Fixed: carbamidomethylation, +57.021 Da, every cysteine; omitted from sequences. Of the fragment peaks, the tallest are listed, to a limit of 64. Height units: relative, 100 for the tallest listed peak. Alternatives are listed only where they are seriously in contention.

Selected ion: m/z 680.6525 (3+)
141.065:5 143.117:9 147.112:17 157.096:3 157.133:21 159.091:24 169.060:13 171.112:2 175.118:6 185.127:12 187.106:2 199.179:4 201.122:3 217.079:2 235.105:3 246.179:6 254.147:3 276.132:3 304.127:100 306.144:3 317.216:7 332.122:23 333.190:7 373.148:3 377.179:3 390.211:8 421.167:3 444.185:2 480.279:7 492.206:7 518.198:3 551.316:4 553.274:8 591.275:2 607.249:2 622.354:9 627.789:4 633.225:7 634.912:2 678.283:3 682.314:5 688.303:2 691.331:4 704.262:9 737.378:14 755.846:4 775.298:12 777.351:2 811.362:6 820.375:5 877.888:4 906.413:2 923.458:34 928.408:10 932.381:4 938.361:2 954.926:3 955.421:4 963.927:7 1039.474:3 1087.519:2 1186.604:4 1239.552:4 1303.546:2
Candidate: LATDEEK[Methyl]AEDLEEYGWK
How sure: 80%
Runners-up: something unlisted 20%
Precursor neutral mass: 2038.936 Da
Peak identities: immonium W at 159.091, a2+ at 157.133, y1+ at 147.112, b2+ at 185.127, y15++ at 928.408, y3+ at 390.211, y4+ at 553.274, y16++ at 963.927, y2+ at 333.190, y6+ at 811.362, y5+ at 682.314, y13++ at 820.375, y12++ at 755.846, y10+ at 1239.552, y16-NH3++ at 955.421, y14++ at 877.888, y11++ at 691.331, y8+ at 1039.474, y16-H2O++ at 954.926

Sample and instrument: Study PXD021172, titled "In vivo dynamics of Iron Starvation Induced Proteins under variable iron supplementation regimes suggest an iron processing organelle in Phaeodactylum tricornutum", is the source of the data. The sample material stems from Phaeodactylum tricornutum. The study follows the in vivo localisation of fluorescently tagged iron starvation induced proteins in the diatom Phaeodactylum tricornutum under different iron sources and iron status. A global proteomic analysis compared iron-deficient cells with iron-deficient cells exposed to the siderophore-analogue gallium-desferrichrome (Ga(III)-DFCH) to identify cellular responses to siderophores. Sample details: material: cells. The digest was prepared with trypsin. Acquisition instrument: Q Exactive Plus.